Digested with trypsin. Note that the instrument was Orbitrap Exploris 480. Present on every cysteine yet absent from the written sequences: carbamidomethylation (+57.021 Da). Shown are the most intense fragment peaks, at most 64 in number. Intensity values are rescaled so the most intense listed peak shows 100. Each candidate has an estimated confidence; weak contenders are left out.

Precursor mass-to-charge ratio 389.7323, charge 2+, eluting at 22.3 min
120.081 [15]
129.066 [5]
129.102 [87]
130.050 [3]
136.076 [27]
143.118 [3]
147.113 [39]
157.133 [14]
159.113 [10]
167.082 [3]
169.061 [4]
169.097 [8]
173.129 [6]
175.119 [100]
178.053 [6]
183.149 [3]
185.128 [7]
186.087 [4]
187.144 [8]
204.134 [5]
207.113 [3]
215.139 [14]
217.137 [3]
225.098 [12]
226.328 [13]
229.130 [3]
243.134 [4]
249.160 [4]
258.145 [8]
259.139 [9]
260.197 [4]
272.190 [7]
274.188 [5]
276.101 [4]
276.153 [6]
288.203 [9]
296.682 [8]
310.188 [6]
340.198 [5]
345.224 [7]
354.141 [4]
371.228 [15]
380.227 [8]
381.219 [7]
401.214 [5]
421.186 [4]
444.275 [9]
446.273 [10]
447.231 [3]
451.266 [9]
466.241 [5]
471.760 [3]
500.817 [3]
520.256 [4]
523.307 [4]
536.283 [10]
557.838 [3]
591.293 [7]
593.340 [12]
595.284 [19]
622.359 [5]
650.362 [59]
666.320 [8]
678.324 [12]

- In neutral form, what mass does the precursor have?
  777.450 Da; that is (m/z − 1.00728) times 2.

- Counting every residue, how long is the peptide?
  Number of residues: 7.

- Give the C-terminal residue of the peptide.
  Arginine [R].

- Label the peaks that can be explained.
    175.119 y1
  446.273 y4
  593.340 y5
  650.362 y6
  229.130 y2-17
  169.097 b2-17
  381.219 p-17(2+)
  120.081 immonium F

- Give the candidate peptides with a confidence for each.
  KGFSIAR [0.99]

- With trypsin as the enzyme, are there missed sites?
  1 skipped, after K1.

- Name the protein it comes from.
  Gamma-synuclein (Sncg, Q63544), residues 6 to 12.

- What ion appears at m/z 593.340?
  Peak at m/z 593.340, assigned y5: the last 5 residues (FSIAR), charge 1+.